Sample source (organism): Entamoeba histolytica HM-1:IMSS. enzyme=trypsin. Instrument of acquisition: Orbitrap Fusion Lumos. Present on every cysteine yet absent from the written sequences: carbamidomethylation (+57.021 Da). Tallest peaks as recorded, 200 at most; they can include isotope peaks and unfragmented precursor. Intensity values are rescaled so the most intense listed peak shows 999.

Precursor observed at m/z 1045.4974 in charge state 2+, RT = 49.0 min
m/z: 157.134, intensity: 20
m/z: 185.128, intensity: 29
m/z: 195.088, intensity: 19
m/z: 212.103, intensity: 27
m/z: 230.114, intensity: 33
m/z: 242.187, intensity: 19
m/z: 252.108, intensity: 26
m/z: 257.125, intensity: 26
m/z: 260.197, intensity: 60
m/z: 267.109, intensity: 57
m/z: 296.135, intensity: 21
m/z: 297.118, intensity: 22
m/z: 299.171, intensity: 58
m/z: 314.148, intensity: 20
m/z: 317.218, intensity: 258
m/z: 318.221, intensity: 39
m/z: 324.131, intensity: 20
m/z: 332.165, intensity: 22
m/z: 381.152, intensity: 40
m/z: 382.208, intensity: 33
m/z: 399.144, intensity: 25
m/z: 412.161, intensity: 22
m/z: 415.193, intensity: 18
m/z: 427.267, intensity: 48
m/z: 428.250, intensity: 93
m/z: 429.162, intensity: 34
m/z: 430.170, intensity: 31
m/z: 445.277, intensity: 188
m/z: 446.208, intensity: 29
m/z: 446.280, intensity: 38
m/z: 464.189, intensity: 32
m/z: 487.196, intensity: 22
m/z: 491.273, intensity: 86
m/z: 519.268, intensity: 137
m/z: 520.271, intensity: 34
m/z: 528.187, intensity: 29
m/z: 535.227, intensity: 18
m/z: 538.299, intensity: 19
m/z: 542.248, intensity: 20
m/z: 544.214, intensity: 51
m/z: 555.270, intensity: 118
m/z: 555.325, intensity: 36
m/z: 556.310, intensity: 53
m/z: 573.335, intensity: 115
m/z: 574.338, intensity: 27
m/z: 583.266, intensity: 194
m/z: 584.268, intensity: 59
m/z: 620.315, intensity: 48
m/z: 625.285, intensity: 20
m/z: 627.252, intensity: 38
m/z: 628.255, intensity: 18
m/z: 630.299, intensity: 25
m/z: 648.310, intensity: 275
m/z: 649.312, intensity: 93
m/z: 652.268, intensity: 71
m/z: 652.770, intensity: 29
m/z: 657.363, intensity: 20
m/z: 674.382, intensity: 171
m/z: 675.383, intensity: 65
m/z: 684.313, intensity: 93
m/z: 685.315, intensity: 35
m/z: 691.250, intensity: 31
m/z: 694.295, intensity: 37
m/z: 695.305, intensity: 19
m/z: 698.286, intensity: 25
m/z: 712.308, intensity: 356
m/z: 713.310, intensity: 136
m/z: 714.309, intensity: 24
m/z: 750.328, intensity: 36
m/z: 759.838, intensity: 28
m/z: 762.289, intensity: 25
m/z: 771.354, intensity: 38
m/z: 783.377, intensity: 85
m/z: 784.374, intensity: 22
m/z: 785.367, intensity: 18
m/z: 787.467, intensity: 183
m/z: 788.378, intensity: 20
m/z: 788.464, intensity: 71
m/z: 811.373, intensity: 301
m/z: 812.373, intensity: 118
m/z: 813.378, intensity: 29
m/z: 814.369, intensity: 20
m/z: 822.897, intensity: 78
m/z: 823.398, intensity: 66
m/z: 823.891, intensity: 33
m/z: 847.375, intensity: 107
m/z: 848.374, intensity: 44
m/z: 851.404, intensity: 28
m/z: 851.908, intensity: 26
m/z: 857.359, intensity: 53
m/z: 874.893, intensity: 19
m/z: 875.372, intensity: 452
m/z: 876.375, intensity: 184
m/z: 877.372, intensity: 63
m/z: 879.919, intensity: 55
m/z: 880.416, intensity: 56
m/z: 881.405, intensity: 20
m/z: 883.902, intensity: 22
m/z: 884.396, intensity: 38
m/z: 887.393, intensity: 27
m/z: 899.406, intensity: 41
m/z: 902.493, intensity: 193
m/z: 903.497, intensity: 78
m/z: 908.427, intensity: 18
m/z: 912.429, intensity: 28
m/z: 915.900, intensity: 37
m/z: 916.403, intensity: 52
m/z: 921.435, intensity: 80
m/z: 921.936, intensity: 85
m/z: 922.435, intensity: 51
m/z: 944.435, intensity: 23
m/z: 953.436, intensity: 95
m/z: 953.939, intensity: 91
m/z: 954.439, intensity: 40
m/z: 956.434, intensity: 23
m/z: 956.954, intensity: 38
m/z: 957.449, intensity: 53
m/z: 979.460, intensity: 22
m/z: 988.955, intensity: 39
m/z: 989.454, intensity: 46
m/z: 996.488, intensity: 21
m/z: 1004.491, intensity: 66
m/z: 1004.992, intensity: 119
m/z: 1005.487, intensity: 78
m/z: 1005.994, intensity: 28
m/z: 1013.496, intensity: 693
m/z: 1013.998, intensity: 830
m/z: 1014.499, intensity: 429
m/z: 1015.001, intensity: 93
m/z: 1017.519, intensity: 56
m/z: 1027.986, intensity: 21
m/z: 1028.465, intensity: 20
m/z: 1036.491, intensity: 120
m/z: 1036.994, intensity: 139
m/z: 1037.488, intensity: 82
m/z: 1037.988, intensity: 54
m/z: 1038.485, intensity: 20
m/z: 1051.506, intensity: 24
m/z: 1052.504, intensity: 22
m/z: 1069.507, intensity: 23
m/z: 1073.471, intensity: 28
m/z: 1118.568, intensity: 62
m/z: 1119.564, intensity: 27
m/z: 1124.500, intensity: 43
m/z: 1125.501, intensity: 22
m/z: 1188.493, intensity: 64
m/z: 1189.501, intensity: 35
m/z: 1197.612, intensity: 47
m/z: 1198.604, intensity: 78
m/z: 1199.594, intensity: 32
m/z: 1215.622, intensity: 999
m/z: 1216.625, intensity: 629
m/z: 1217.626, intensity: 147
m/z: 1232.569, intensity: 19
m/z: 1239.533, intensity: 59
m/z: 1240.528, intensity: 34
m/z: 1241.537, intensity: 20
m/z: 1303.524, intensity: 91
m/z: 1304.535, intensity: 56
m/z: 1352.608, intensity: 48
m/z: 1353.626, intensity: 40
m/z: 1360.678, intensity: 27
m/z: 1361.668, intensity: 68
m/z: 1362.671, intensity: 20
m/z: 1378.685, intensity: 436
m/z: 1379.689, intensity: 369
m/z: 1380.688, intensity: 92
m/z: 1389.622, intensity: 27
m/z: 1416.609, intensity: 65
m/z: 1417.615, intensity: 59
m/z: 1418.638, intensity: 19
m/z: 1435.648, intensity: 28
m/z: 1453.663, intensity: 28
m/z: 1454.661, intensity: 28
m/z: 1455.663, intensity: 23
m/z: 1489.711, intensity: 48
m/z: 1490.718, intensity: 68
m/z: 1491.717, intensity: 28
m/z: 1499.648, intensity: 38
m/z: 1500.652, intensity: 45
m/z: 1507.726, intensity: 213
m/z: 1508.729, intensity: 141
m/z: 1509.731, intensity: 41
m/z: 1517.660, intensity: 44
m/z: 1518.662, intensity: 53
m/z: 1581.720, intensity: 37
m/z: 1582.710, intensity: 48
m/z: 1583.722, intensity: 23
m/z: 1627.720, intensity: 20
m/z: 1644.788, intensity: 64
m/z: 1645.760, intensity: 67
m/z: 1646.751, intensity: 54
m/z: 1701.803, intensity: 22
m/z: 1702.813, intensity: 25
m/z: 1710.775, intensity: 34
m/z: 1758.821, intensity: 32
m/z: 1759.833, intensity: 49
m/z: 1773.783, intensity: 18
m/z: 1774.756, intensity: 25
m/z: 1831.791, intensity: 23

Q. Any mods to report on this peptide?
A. Yep: oxidation on M3.

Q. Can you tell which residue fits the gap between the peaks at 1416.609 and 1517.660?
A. The gap equals 101.051 and corresponds to threonine (T), which has a residue mass of 101.048.

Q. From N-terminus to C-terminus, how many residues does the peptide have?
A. A total of 19 residues.

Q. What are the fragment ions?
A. 1215.622 is y11, 1013.998 is precursor-64^2 M+1, 1013.496 is precursor-64^2, 1216.625 is y11 M+1, 875.372 is b8, 1378.685 is y12, 1014.499 is precursor-64^2 M+2, 1379.689 is y12 M+1, 712.308 is b7, 811.373 is b8-64, 648.310 is b7-64, 317.218 is y3, 1507.726 is y13, 583.266 is b6, 902.493 is y8, 445.277 is y4, 876.375 is b8 M+1, 787.467 is y7, 674.382 is y6, 1217.626 is y11 M+2, 1508.729 is y13 M+1, 1036.994 is precursor-18^2 M+1, 519.268 is b6-64, 713.310 is b7 M+1, 1036.491 is precursor-18^2, 555.270 is a6, 812.373 is b8-64 M+1, 573.335 is y5, 847.375 is a8, 953.436 is y17^2, 428.250 is y4-17, 649.312 is b7-64 M+1, 684.313 is a7, 1015.001 is precursor-64^2 M+3, 1380.688 is y12 M+2, 953.939 is y17^2 M+1, 1303.524 is b12, 921.936 is y17-64^2 M+1, 1037.488 is precursor-18^2 M+2, 921.435 is y17-64^2, 822.897 is y14^2, 1198.604 is y11-17, 903.497 is y8 M+1, 652.268 is b12^2, 788.464 is y7 M+1, 1361.668 is y12-17, 1490.718 is y13-18 M+1, 823.398 is y14^2 M+1, 675.383 is y6 M+1, 1416.609 is b13, 1188.493 is b11, 1644.788 is y14, 877.372 is b8 M+2, 1118.568 is y10, 260.197 is y2, 1239.533 is b12-64, 584.268 is b6 M+1, 1417.615 is b13 M+1, 299.171 is internal-QGL, 267.109 is internal-HE, 1017.519 is y9, 880.416 is y16^2 M+1, 1304.535 is b12 M+1, 879.919 is y16^2, 1037.988 is precursor-18^2 M+3, 1518.662 is b14 M+1, 556.310 is y5-17, 957.449 is y18-64^2 M+1, 857.359 is b8-18, 916.403 is b17^2 M+1, 922.435 is y17-64^2 M+2, 1759.833 is y16 M+1, 427.267 is y4-18, 1489.711 is y13-18, 1352.608 is b13-64, 1582.710 is b15-64 M+1, 1197.612 is y11-18, 989.454 is y18^2 M+1, 1500.652 is b14-18 M+1, 1517.660 is b14, 848.374 is a8 M+1, 1124.500 is b11-64, 1509.731 is y13 M+2, 954.439 is y17^2 M+2, 381.152 is internal-GGHE, 988.955 is y18^2, 318.221 is y3 M+1, 956.954 is y18-64^2, 1499.648 is b14-18, 446.280 is y4 M+1, 1581.720 is b15-64, 915.900 is b17^2, 694.295 is b7-18, 750.328 is b14-18^2, 1189.501 is b11 M+1, 685.315 is a7 M+1, 1240.528 is b12-64 M+1, 520.271 is b6-64 M+1, 429.162 is internal-PTDD, 230.114 is internal-TQ, 382.208 is b5-64, 1758.821 is y16, 430.170 is internal-HEY, 652.770 is b12^2 M+1, 185.128 is b2, 813.378 is b8-64 M+2, 446.208 is b5, 1453.663 is b14-64, 1491.717 is y13-18 M+2, 851.404 is y15^2, 1454.661 is b14-64 M+1, 1073.471 is b10, 212.103 is internal-TQ-18, 1360.678 is y12-18, 574.338 is y5 M+1, 887.393 is b16^2, 1119.564 is y10 M+1, 851.908 is y15^2 M+1, 257.125 is internal-QQ, 252.108 is internal-GGH, 1702.813 is y15 M+1, 399.144 is internal-M(ox)GGH, 714.309 is b7 M+2, 1455.663 is b14-64 M+2, 1583.722 is b15-64 M+2, 944.435 is y17-18^2, 412.161 is internal-HEY-18, 1701.803 is y15, 1125.501 is b11-64 M+1, 332.165 is b3, 487.196 is internal-GHEY, 157.134 is a2, 1241.537 is b12-64 M+2, 324.131 is internal-GHE, 657.363 is y6-17, 1362.671 is y12-17 M+1, 314.148 is internal-QQG, 542.248 is internal-PTDDL, 242.187 is y2-18, 195.088 is internal-GH, 908.427 is b9-64, 1773.783 is b16, 415.193 is internal-TQQG

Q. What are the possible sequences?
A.
1) LAM(ox)GGHEYPTDDLTQQGLK: 0.99